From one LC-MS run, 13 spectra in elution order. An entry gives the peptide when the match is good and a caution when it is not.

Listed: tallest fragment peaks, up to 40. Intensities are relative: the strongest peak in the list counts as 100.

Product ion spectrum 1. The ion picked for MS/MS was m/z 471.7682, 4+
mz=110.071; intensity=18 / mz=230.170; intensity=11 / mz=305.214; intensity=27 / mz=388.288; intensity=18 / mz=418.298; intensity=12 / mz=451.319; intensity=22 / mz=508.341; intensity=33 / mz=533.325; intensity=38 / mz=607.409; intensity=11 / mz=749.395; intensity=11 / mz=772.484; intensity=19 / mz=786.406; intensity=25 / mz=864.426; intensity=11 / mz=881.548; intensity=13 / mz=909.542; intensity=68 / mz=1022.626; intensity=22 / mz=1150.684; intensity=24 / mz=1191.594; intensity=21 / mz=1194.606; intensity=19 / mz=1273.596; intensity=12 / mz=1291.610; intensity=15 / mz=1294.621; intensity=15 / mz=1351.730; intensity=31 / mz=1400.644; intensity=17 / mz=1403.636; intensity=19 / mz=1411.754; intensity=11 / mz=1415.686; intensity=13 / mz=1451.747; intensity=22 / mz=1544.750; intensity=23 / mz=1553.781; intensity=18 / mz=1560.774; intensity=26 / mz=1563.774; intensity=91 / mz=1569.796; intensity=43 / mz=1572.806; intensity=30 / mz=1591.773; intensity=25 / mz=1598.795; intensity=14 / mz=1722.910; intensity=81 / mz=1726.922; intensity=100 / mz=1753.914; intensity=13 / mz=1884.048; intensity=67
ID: [TMTpro]-LDSEDK[TMTpro]DK[TMTpro], carrying a sodium ion in place of a proton (+21.982 Da) at an undetermined site
Confidence: 0.40
Observed mass: 1883.044 Da
Fragment ions: prec (1884.048); b2 (533.325); y6 (1351.730); cleaved tag (305.214); y1 (451.319); b1 (418.298); b4 (749.395)

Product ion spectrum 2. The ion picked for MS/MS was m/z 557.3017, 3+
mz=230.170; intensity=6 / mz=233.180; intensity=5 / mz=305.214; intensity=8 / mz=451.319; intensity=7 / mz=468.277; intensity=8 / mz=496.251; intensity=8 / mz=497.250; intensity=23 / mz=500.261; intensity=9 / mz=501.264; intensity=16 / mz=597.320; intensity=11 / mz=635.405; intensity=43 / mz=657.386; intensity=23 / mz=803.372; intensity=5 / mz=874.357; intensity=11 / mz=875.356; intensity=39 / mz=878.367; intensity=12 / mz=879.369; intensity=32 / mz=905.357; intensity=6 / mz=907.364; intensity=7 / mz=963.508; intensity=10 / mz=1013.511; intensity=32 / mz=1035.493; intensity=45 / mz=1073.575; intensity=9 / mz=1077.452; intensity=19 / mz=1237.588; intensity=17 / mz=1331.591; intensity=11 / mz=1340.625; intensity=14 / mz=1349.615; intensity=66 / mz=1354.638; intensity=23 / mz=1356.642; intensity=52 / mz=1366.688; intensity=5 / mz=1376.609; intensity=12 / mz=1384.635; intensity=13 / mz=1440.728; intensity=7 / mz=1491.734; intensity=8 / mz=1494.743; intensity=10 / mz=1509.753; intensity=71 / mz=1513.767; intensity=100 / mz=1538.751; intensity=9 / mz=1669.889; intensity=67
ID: [TMTpro]-YESLTDPSK[TMTpro], carrying a sodium ion in place of a proton (+21.982 Da) at an undetermined site
Confidence: 0.40
Observed mass: 1668.883 Da
Fragment ions: prec (1669.889); b6 (1035.493); y3 (635.405); b2 (597.320); y7 (1073.575); b1 (468.277); cleaved tag (305.214); y1 (451.319)

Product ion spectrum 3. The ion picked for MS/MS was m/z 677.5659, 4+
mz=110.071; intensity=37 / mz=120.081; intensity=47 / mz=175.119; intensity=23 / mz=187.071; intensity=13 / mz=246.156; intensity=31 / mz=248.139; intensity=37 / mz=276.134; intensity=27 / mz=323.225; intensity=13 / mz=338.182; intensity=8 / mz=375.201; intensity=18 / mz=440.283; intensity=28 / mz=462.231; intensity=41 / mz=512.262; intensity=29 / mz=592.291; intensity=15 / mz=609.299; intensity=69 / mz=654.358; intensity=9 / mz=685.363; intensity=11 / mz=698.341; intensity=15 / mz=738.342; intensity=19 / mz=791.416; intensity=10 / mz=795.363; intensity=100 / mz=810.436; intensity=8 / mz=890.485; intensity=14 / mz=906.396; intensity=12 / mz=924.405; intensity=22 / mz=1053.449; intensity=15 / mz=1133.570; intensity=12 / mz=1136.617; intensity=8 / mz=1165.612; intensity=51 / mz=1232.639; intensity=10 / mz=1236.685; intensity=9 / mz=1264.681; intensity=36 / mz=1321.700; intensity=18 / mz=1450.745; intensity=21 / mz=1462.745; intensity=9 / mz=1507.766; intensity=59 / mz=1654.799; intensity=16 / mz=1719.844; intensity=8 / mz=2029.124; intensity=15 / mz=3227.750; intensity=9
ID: [TMTpro]-AFVH[Carbamidomethyl]WYVGEGM[Oxidation]EEGEFSEAR
Confidence: 0.70
Observed mass: 2706.234 Da
Fragment ions: y7 (795.363); y5 (609.299); b10 (1507.766); b6 (1165.612); immonium F (120.081); y4 (462.231); immonium H (110.071); b7 (1264.681); y2 (246.156); y1 (175.119); y8 (924.405); b9 (1450.745); y6 (738.342); b8 (1321.700); y3 (375.201); b11 (1654.799); y9 (1053.449); int GE (187.071); y8-H2O (906.396); a7 (1236.685); b12-CH4SO (1719.844)

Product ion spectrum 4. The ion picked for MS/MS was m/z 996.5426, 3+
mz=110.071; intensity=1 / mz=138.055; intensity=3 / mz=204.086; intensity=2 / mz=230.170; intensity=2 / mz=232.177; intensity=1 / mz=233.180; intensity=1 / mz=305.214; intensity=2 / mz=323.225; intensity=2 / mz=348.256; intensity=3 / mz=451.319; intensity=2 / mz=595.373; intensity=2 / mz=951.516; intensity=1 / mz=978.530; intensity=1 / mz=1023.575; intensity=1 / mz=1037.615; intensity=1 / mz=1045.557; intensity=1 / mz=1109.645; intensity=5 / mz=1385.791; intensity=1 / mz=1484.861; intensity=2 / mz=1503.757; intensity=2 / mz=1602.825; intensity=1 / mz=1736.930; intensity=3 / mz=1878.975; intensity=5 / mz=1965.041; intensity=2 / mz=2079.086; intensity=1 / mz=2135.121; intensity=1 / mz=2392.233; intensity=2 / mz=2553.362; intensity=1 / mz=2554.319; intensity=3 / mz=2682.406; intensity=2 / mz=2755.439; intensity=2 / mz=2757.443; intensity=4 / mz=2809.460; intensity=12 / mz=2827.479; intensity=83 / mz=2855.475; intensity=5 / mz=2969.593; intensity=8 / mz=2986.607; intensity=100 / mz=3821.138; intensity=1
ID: [TMTpro]-EK[TMTpro]GADYLVTEVENGGSLGSK[TMTpro] and a sodium ion in place of a proton (+21.982 Da), position not fixed by the fragments
Confidence: 0.40
Observed mass: 2986.606 Da
Fragment ions: b5 (1109.645); y15 (1878.975); y12 (1503.757); b8 (1484.861); cleaved tag (305.214); y3 (595.373); y1 (451.319); b12 (1965.041); b7 (1385.791); b13 (2079.086); y8 (1023.575); y13 (1602.825)

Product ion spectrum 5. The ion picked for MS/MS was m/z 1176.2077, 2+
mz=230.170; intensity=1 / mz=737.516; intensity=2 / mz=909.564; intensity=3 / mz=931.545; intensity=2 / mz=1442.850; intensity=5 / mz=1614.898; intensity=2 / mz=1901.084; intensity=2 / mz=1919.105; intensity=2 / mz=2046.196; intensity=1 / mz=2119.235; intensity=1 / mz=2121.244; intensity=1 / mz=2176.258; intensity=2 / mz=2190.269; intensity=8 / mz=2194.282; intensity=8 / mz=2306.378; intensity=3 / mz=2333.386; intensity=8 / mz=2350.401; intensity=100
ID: [TMTpro]-K[TMTpro]GDILTLLNSTNK[TMTpro] and a sodium ion in place of a proton (+21.982 Da), position not fixed by the fragments
Confidence: 0.40
Observed mass: 2350.401 Da
Fragment ions: y12 (1614.898); b12 (1901.084); b3 (931.545); b1 (737.516)

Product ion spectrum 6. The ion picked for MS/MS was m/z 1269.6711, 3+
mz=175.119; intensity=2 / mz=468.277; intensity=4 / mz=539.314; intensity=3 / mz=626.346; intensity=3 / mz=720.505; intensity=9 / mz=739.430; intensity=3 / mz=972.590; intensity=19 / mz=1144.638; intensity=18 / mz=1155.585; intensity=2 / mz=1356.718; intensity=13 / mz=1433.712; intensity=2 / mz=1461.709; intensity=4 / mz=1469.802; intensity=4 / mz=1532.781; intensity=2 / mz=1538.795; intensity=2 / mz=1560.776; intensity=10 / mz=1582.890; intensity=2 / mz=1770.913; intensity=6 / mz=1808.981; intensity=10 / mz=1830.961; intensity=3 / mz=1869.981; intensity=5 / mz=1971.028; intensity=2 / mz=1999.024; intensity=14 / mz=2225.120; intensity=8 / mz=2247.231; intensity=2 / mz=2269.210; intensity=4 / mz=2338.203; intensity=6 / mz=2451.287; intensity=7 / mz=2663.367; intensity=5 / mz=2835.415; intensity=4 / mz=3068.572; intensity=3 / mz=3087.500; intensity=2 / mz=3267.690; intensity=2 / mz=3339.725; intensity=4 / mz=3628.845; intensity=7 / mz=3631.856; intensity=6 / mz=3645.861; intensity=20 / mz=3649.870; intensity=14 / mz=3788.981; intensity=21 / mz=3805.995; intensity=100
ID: unknown
Observed mass: 3805.991 Da

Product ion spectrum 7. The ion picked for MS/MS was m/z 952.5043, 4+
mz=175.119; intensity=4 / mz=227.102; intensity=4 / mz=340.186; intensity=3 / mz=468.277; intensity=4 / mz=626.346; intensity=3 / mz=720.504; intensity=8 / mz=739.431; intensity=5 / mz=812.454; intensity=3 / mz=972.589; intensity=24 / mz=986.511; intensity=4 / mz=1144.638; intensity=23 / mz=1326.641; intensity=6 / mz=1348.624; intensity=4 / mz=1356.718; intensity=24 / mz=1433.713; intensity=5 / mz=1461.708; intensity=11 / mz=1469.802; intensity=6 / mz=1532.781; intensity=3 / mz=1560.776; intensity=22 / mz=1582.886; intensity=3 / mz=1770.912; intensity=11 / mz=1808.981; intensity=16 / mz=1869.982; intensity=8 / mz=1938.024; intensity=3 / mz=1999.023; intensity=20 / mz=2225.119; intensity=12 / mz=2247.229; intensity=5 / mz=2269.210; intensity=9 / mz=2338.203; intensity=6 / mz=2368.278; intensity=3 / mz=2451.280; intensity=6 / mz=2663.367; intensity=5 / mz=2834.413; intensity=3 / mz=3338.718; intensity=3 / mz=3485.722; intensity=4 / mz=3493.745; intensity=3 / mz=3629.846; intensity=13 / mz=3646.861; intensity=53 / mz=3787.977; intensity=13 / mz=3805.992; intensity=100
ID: no confident match
Observed mass: 3805.988 Da

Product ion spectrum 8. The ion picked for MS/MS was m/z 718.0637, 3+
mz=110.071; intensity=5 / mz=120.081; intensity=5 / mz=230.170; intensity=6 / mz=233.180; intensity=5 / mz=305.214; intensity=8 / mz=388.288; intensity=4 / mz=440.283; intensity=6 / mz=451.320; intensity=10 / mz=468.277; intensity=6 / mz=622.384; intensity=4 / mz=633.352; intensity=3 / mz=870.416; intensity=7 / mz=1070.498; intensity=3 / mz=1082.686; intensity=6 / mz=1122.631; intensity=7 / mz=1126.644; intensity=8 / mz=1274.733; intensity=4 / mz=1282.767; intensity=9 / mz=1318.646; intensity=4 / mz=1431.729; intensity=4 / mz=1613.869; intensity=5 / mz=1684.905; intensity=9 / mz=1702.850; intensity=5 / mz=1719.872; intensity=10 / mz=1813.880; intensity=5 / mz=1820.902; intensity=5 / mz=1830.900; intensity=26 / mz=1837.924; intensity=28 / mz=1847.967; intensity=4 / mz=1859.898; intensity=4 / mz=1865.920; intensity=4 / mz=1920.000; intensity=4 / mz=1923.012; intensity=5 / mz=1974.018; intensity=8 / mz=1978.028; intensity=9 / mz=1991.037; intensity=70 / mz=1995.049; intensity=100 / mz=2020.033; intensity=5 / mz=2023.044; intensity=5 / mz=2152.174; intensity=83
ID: not identified
Observed mass: 2151.169 Da

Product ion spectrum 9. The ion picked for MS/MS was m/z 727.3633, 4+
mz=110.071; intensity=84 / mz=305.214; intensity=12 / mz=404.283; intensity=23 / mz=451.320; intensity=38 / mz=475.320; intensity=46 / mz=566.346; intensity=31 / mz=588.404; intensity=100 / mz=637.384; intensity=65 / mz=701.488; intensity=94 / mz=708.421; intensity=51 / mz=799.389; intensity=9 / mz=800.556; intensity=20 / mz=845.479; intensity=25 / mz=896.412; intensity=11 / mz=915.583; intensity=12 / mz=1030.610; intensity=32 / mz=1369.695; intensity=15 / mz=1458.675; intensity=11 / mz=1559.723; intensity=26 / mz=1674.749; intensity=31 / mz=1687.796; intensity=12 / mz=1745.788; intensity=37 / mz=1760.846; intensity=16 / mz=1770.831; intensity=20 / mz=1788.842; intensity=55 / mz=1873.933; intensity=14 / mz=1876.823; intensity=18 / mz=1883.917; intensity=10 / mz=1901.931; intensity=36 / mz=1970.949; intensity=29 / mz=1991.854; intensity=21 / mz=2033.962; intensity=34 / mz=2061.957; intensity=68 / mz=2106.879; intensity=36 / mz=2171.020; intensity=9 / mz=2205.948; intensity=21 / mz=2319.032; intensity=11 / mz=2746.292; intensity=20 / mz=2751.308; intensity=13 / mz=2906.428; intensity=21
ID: [TMTpro]-VAILVDDMADTC[Carbamidomethyl]GTIC[Carbamidomethyl]HAADK[TMTpro] with a sodium ion in place of a proton (+21.982 Da); the site is not settled
Confidence: 0.90
Observed mass: 2905.424 Da
Fragment ions: b3 (588.404); b4 (701.488); immonium H (110.071); b16 (2061.957); y3 (637.384); b14 (1788.842); y4 (708.421); b2 (475.320); y1 (451.320); y13 (1745.788); b15 (1901.931); y16 (2106.879); a16 (2033.962); b7 (1030.610); y2 (566.346); y12 (1674.749); y5 (845.479); b1 (404.283); y17 (2205.948); y15 (1991.854); prec (2906.428); b5 (800.556); b14-H2O (1770.831); y14 (1876.823); a14 (1760.846); b10 (1369.695); a15 (1873.933); b6 (915.583); b13 (1687.796); cleaved tag (305.214); y18 (2319.032); b15-H2O (1883.917)

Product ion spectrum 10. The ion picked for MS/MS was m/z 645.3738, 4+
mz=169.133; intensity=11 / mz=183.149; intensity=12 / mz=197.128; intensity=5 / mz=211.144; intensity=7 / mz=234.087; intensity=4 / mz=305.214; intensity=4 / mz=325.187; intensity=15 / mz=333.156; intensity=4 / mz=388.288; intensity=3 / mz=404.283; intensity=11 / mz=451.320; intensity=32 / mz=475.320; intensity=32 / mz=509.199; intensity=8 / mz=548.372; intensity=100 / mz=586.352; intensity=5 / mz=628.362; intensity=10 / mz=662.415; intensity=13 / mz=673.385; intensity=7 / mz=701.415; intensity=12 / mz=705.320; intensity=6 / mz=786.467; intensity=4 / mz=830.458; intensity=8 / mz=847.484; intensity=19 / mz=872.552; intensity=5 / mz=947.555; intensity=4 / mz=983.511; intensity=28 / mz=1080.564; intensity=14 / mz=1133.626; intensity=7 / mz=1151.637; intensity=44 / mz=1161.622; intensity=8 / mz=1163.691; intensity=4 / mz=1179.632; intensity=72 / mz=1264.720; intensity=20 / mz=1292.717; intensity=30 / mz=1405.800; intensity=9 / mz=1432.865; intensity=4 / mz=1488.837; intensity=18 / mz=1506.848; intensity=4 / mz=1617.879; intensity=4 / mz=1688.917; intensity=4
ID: [TMTpro]-VAPEEH[Oxidation]PVLLTEAPLNPK[TMTpro]
Confidence: 0.85
Not ruled out: [TMTpro]-VAPEEHP[Oxidation]VLLTEAPLNPK[TMTpro] (confidence 0.05)
Explained intensity: 88%
Backbone bonds with an ion: 14 of 17
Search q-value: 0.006
Observed mass: 2577.466 Da
Fragment ions, taking the likeliest candidate: y2 (548.372); b8 (1179.632); a8 (1151.637); b2 (475.320); y1 (451.320); b9 (1292.717); b6 (983.511); a9 (1264.720); b11-H2O (1488.837); int PLN (325.187); b7 (1080.564); y3 (662.415); int PL-CO (183.149); b4 (701.415); b1 (404.283); int PV-CO (169.133); b10 (1405.800); b5 (830.458); int PEEH[Oxidation] (509.199); b8-H2O (1161.622); int PL (211.144); int PEEH[Oxidation]PV (705.320); y5 (872.552); int PV (197.128); cleaved tag (305.214); b13-H2O (1688.917); b11 (1506.848); b12-H2O (1617.879)

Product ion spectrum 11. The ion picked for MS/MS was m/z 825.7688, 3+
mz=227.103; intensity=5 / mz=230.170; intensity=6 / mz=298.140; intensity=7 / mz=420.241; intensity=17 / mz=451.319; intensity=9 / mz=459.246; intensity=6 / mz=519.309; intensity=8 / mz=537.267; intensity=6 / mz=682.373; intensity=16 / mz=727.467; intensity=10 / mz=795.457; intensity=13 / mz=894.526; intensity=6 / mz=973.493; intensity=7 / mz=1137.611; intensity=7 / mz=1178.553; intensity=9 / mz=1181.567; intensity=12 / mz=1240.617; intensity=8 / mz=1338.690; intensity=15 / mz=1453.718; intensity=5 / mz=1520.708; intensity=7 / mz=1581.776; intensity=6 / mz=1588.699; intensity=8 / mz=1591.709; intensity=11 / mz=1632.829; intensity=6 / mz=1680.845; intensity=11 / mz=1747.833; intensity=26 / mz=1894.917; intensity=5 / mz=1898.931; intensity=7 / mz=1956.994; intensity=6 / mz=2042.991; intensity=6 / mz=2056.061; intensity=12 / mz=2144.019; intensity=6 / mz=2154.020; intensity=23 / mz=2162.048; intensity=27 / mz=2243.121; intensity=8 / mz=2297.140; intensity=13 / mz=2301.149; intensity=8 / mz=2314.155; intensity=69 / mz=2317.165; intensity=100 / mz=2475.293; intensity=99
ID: [TMTpro]-DVYIVQDLMETDLYK[TMTpro] with a sodium ion in place of a proton (+21.982 Da); the site is not settled
Confidence: 0.90
Observed mass: 2474.285 Da
Fragment ions: prec (2475.293); b1 (420.241); b3 (682.373); y8 (1338.690); b4 (795.457); y14 (2056.061); y11 (1680.845); y3 (727.467); y1 (451.319); b2 (519.309); b7 (1137.611); y13 (1956.994); y10 (1581.776); b5 (894.526); y9 (1453.718)

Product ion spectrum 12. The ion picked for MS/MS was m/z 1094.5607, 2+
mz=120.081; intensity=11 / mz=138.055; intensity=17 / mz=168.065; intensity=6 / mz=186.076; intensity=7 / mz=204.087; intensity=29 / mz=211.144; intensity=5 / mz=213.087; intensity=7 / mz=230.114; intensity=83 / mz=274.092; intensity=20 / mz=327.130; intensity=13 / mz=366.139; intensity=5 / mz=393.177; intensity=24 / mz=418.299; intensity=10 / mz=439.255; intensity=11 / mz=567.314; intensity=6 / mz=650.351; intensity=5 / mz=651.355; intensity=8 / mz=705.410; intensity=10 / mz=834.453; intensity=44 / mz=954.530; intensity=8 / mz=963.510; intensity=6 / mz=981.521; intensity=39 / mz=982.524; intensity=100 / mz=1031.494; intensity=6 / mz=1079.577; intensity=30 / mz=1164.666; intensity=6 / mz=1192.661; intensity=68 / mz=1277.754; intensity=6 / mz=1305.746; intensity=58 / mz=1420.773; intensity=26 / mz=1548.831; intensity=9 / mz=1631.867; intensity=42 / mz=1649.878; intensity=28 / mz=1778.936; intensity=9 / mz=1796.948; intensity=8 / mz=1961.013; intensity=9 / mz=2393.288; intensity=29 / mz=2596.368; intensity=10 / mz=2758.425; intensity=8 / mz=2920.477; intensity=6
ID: [TMTpro]-LGTEEFPLIDQTFYPN
Confidence: 0.90
Explained intensity: 30%
Backbone bonds with an ion: 6 of 15
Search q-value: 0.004
Protein's organism: Rattus norvegicus
Observed mass: 2187.107 Da
Fragment ions: y2 (230.114); b5 (834.453); b6 (981.521); y3 (393.177); int PLID (439.255); immonium F (120.081); b4 (705.410); b1 (418.299); y2-NH3 (213.087); b6-H2O (963.510); int PLIDQ (567.314)

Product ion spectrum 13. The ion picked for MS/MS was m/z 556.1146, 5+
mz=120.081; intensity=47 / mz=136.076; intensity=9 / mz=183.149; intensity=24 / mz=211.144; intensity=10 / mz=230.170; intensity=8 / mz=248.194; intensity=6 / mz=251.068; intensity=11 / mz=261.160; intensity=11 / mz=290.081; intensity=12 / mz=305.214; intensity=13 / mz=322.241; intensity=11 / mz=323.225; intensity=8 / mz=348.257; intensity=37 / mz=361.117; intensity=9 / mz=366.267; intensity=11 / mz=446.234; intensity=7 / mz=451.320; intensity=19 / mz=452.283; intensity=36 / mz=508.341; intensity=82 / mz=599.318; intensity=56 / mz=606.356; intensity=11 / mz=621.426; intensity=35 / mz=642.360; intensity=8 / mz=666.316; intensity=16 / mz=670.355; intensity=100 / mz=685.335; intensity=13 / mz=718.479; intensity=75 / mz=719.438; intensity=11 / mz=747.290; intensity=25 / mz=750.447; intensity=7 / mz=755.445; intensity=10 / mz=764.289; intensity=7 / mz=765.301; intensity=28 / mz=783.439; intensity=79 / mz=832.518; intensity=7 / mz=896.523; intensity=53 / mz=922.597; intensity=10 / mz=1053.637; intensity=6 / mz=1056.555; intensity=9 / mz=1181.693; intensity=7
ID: [TMTpro]-FM[Oxidation]ALIC[Carbamidomethyl]EASGGGAFLVLPLGK[TMTpro] selected as M+1
Confidence: 0.99
Explained intensity: 75%
Backbone bonds with an ion: 10 of 20
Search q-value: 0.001
Protein's organism: Rattus norvegicus
Observed mass: 2775.537 Da (M+1 peak)
Fragment ions: b3 (670.355); y2 (508.341); b4 (783.439); y4 (718.479); b2 (599.318); b5 (896.523); immonium F (120.081); b1 (452.283); y3 (621.426); int LP-CO (183.149); y1 (451.320); cleaved tag (305.214); int C[Carbamidomethyl]E (290.081); b4-CH4SO (719.438); b3-CH4SO (606.356); int FL (261.160); a4 (755.445); int LP (211.144); b6 (1056.555); int C[Carbamidomethyl]EA (361.117); a3 (642.360)

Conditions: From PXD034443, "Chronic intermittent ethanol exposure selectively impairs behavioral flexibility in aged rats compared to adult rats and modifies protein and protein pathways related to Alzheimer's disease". Sample species: Rattus norvegicus. Hippocampus homogenized in 8 M urea/HEPES by sonication, reduced with TCEP, alkylated with iodoacetamide, trypsin digested; TMTpro labelled, fractionated, phosphopeptides enriched for phospho runs; analysed on Q Exactive HF. Experimental condition: material: hippocampus; time: aged (70 weeks old at start); tmt mix: ethanol gavage and water gavage rats; fraction: 23. For digestion, trypsin was used. Data were collected on Q Exactive HF.